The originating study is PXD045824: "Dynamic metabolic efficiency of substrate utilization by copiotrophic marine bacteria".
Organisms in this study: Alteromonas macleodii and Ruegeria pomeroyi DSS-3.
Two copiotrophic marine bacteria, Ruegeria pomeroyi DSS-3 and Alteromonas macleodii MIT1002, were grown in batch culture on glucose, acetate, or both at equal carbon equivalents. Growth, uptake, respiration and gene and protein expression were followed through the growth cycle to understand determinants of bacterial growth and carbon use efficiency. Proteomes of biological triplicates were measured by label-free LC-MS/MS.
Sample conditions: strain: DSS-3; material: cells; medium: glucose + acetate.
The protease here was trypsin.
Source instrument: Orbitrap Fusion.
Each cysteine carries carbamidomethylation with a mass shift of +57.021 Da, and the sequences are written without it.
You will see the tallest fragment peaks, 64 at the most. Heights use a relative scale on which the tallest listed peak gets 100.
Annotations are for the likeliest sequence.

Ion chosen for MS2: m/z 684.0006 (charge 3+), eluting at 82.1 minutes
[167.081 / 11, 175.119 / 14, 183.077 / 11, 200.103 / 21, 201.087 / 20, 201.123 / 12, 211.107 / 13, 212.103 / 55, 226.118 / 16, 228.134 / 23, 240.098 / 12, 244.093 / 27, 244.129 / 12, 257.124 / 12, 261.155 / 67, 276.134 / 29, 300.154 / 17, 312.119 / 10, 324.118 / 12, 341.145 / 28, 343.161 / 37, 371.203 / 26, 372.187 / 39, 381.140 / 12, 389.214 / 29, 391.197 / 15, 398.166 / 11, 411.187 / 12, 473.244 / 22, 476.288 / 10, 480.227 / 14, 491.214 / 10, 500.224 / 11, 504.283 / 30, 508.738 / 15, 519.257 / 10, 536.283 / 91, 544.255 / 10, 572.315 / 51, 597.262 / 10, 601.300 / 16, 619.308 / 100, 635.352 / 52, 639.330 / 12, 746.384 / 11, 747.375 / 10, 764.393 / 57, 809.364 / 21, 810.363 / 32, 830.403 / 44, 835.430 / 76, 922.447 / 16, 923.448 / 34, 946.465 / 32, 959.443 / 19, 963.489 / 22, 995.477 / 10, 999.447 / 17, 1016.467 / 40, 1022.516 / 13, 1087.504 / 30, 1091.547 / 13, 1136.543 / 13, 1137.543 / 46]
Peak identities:
m/z 619.308: b5
m/z 536.283: y4
m/z 835.430: y7
m/z 261.155: y2
m/z 764.393: y6
m/z 212.103: internal PN
m/z 635.352: y5
m/z 830.403: b7
m/z 1016.467: b9
m/z 372.187: y3-NH3
m/z 946.465: y8-NH3
m/z 504.283: b4
m/z 1087.504: b10
m/z 389.214: y3
m/z 276.134: internal FQ
m/z 341.145: internal PNE
m/z 244.093: internal NE
m/z 371.203: y3-H2O
m/z 473.244: y8-H2O++
m/z 963.489: y8
m/z 200.103: internal AQ
m/z 201.087: internal AE
m/z 959.443: b8
m/z 999.447: b9-NH3
m/z 300.154: internal AEV
m/z 601.300: b5-H2O
m/z 508.738: b9++
m/z 391.197: b3
m/z 480.227: b8++
m/z 1091.547: y10
m/z 244.129: y2-NH3
m/z 257.124: internal GAQ
m/z 500.224: b9-NH3++
m/z 183.077: internal AE-H2O
m/z 746.384: y6-H2O
m/z 398.166: internal PNEG
m/z 476.288: a4
m/z 519.257: y4-NH3
m/z 491.214: internal FDID
m/z 597.262: internal PNEGAQ
m/z 544.255: b10++
Best hit: KFDIDPNEGAQAEVFQNK (99%)
PTMs: none; Molecular formula: C90H136N24O31; Calculated monoisotopic mass: 2048.9803 Da; Mass error: -0.2 ppm; Share of listed intensity explained: 73%; Source protein: Membrane protein insertase YidC (yidC, Q5LW11); Protein's organism: Ruegeria pomeroyi; Order not fixed by the main ion series: K1-D3, P6-N7, N17-K18